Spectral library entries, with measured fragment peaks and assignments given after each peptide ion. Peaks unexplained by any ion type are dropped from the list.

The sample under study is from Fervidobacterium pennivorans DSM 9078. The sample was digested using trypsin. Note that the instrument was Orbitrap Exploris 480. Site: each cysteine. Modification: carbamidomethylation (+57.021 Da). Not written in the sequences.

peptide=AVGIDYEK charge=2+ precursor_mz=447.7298
129.1018 Th / 100 = y1-H2O
130.0863 Th / 17 = y1-NH3
136.0753 Th / 33 = imm(Y)
143.1174 Th / 58 = a2
147.1124 Th / 46 = y1
171.1124 Th / 32 = b2
258.1432 Th / 19 = y2-H2O
276.1545 Th / 22 = y2
438.2296 Th / 16 = b5-H2O
554.2418 Th / 7 = y4
724.3489 Th / 21 = y6
Reliability: fairly high, 95%